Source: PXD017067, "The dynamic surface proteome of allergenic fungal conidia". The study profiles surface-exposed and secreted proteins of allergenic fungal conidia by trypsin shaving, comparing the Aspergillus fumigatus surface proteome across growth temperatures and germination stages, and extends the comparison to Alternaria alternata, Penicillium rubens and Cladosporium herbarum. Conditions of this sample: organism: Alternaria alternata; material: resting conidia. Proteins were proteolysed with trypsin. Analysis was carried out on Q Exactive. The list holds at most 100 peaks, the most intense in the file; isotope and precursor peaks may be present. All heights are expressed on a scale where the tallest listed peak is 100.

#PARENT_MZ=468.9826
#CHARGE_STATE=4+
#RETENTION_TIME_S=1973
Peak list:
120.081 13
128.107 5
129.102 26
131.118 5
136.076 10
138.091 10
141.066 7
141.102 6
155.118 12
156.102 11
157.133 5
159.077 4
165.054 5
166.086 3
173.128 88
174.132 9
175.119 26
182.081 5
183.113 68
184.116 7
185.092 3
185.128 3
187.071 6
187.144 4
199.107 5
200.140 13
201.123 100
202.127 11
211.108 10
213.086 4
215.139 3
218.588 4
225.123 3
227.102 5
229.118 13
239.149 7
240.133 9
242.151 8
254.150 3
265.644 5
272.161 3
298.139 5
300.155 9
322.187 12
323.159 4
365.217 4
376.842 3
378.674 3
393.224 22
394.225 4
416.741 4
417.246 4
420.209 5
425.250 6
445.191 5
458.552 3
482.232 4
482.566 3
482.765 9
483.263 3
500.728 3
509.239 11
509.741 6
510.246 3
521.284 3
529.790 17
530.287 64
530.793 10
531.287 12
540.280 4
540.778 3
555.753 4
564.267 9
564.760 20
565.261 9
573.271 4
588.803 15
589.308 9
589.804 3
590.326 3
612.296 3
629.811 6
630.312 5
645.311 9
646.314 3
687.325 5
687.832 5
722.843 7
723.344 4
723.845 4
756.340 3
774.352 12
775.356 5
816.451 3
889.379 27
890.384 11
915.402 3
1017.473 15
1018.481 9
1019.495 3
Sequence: EVSLADLQKDEDHAFR
Match probability: 99%
Runners-up: n/a
Precursor mass error: -0.0 ppm; Explained intensity: 56%; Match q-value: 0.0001; Protein match: Small ribosomal subunit protein eS1 (RPS1, A0A177DKQ3); Precursor neutral mass: 1871.901 Da; Peptide ends: one end was not made by the enzyme
Explained peaks: 201.12 = a2 | 530.29 = y4 | 889.38 = y7 | 175.12 = y1 | 393.22 = y3 | 564.76 = y9-NH3++ | 1017.47 = y8 | 120.08 = immonium F | 229.12 = b2 | 322.19 = y2 | 531.29 = y4 isotope | 774.35 = y6 | 509.24 = y8++ | 202.13 = a2 isotope | 890.38 = y7 isotope | 211.11 = b2-H2O | 565.26 = y9-NH3++ isotope | 564.27 = y9-H2O++ | 300.16 = internal LAD | 645.31 = y5 | 1018.48 = y8 isotope | 242.15 = internal LQ | 722.84 = y12++ | 509.74 = y8++ isotope | 187.07 = internal AD | 629.81 = y10++ | 298.14 = b3-H2O | 687.33 = y11++ | 157.13 = internal LA-CO | 775.36 = y6 isotope | 445.19 = y7++ | 687.83 = y11++ isotope | 420.21 = y10+++ | 265.64 = y4++ | 630.31 = y10++ isotope | 394.23 = y3 isotope | 159.08 = internal AD-CO | 723.34 = y12++ isotope | 323.16 = y5++ | 723.85 = y12++ 2nd isotope | 573.27 = y9++ | 482.23 = y12+++ | 185.13 = internal LA | 500.73 = y8-NH3++ | 272.16 = internal SLA | 482.57 = y12+++ isotope | 756.34 = y6-H2O | 254.15 = internal SLA-H2O | 378.67 = y6-H2O++ | 510.25 = y8++ 2nd isotope | 646.31 = y5 isotope | 458.55 = y11+++